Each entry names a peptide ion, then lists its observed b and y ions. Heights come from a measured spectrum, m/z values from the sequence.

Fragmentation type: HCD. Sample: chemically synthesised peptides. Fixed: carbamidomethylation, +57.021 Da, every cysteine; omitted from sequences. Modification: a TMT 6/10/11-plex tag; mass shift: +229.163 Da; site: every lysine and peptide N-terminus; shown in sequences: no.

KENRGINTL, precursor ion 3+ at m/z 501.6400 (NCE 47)
358.739 100 (b2++)
415.760 100 (b3++)
132.102 92 (y1+)
673.399 92 (y6+)
294.218 81 (b1++)
233.150 65 (y2+)
522.322 46 (b5++)
787.442 46 (y7+)
635.885 31 (b7++)
493.811 23 (b4++)
578.864 19 (b6++)
916.485 19 (y8+)
337.203 15 (y6++)

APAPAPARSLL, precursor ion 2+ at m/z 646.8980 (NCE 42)
301.207 100 (b1+)
992.589 70 (y10+)
637.387 47 (b5+)
469.297 32 (b3+)
824.499 28 (y8+)
656.409 21 (y6+)
398.260 10 (b2+)
481.293 10 (b8++)
895.536 9 (y9+)
727.446 6 (y7+)
805.477 5 (b7+)
328.708 4 (y6++)
412.753 4 (y8++)
488.319 4 (y4+)
524.809 4 (b9++)
566.350 3 (b4+)
581.351 3 (b10++)
132.102 2 (y1+)
245.186 2 (y2+)
559.356 2 (y5+)
448.272 1 (y9++)

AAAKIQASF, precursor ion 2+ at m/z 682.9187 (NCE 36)
521.345 100 (b6++)
556.863 44 (b7++)
400.773 37 (b4++)
457.315 35 (b5++)
600.379 29 (b8++)
301.207 27 (b1+)
372.244 20 (b2+)
443.282 10 (b3+)
1064.630 10 (y8+)
800.539 6 (b4+)
993.593 6 (y7+)
922.556 5 (y6+)
253.118 4 (y2+)
166.086 3 (y1+)
913.624 3 (b5+)
1041.682 3 (b6+)
452.214 1 (y4+)

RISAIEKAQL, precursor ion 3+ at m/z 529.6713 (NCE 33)
664.427 100 (b8++)
450.279 81 (b6++)
628.908 76 (b7++)
728.456 57 (b9++)
385.758 43 (b5++)
688.456 43 (y4+)
817.498 38 (y5+)
132.102 33 (y1+)
329.216 33 (b4++)
260.160 24 (y2+)
501.313 24 (y7++)
293.697 19 (b3++)
386.271 19 (b1+)
193.639 14 (b1++)
657.424 14 (b4+)
899.551 14 (b6+)
930.582 14 (y6+)
331.198 10 (y3+)
465.795 10 (y6++)
770.509 10 (b5+)
250.181 5 (b2++)

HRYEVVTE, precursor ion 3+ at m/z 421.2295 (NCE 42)
408.222 100 (b4++)
148.060 30 (y1+)
815.436 13 (b4+)
262.169 12 (b2++)
457.756 12 (b5++)
249.108 11 (y2+)
343.700 6 (b3++)
367.229 4 (b1+)
914.505 4 (b5+)
523.330 2 (b2+)
686.394 2 (b3+)

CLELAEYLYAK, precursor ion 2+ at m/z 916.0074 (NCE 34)
376.276 100 (y1+)
632.328 92 (b3+)
945.491 70 (b6+)
610.376 69 (y3+)
390.201 62 (b1+)
447.313 62 (y2+)
745.412 61 (b4+)
816.449 50 (b5+)
886.524 39 (y5+)
1108.555 38 (b7+)
723.460 35 (y4+)
1086.603 35 (y7+)
1221.639 31 (b8+)
1015.566 28 (y6+)
1199.687 24 (y8+)
503.285 23 (b2+)
1384.702 15 (b9+)
1328.730 13 (y9+)
1441.814 10 (y10+)
1455.739 8 (b10+)

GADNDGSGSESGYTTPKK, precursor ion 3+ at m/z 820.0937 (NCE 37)
830.586 100 (y3+)
702.326 91 (b5+)
473.256 87 (b3+)
415.797 72 (y3++)
878.978 44 (y13++)
376.276 41 (y1+)
516.845 33 (y5++)
466.321 31 (y4++)
670.403 28 (y8++)
1032.682 25 (y5+)
931.634 24 (y4+)
846.379 20 (b7+)
903.401 19 (b8+)
626.887 18 (y7++)
759.347 17 (b6+)
1119.475 17 (b10+)
1263.529 17 (b12+)
358.229 16 (b2+)
587.299 16 (b4+)
598.376 14 (y6++)
287.192 13 (b1+)
993.513 12 (y15++)
806.951 11 (y11++)
990.433 11 (b9+)
734.924 9 (y9++)
733.534 8 (y2+)
1206.507 8 (b11+)
1042.003 7 (b17++)
1252.767 7 (y7+)
1339.799 7 (y8+)
1195.745 6 (y6+)
778.440 5 (y10++)
1051.026 5 (y16++)
936.491 4 (y14++)
1426.592 4 (b13+)
850.467 3 (y12++)
1628.687 3 (b15+)
1086.545 2 (y17++)

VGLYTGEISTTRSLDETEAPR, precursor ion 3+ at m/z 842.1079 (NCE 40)
702.342 100 (y6+)
343.209 88 (y3+)
949.519 85 (b7+)
175.119 74 (y1+)
272.172 68 (y2+)
499.344 67 (b3+)
329.239 50 (b1+)
911.991 49 (b15++)
386.260 46 (b2+)
573.299 46 (y5+)
1017.485 44 (y9+)
662.407 43 (b4+)
820.477 38 (b6+)
1098.543 29 (y20++)
763.455 24 (b5+)
817.369 24 (y7+)
1091.557 24 (b18++)
930.453 21 (y8+)
788.402 18 (y14++)
1062.603 17 (b8+)
976.512 14 (b16++)
1070.032 14 (y19++)
472.251 12 (y4+)
1175.602 12 (b20++)
754.420 11 (b12++)
931.958 11 (y17++)
1013.490 11 (y18++)
1149.635 11 (b9+)
1027.036 10 (b17++)
1274.634 7 (y11+)
688.344 6 (y12++)
587.297 4 (y10++)
637.820 4 (y11++)
881.434 4 (y16++)
172.108 3 (y3++)

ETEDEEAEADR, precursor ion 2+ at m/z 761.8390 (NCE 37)
175.119 100 (y1+)
704.330 59 (b4+)
819.348 48 (y7+)
962.415 43 (b6+)
361.183 36 (y3+)
359.213 34 (b1+)
1348.559 33 (b10+)
561.263 31 (y5+)
833.373 31 (b5+)
1164.465 30 (y10+)
1162.495 27 (b8+)
1033.452 26 (b7+)
934.375 22 (y8+)
589.303 17 (b3+)
690.305 17 (y6+)
460.260 10 (b2+)
1063.417 9 (y9+)
1233.532 7 (b9+)
290.146 5 (y2+)
490.226 4 (y4+)